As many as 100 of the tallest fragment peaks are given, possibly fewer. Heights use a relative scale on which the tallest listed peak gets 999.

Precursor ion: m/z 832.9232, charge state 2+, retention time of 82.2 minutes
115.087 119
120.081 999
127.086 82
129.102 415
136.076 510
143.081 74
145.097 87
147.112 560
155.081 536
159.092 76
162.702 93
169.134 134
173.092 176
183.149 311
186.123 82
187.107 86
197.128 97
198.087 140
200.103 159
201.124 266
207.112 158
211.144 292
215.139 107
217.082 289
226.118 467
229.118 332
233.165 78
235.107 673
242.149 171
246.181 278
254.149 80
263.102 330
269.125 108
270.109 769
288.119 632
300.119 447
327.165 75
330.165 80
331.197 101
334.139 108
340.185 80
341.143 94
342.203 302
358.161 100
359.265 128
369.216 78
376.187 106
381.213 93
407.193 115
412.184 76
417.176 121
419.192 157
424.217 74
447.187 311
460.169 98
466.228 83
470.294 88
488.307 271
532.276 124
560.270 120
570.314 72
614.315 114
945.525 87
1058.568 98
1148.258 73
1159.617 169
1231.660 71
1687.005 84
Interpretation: ATDFATNEDLVELVK (secure)
Modified residues: none
Elemental formula: C73H117N17O27
Theoretical neutral mass: 1663.8305 Da
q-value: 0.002
Organism: Saccharomyces cerevisiae
Measured neutral mass: 1663.832 Da
Peptide ends: one end was not made by the enzyme
Interpreted peaks:
- y1, 147.112
- y2, 246.181
- y3, 359.265
- y4, 488.307
- y9, 1058.568
- y10, 1159.617
- b2, 173.092
- b3, 288.119
- y1-H2O, 129.102
- y4-H2O, 470.294
- b2-H2O, 155.081
- b3-H2O, 270.109
- b4-H2O, 417.176
- a2, 145.097
- DFA internal, 334.139
- LVE internal, 342.203
- EDL internal, 358.161
- TNED internal, 460.169
- Imm-F, 120.081

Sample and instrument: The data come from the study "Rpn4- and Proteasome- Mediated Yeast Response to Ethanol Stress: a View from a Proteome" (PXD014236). The analysed material came from Saccharomyces cerevisiae. The sample: medium: YPD. Protein digestion was performed with trypsin. Mass spectrometer used: Q Exactive HF.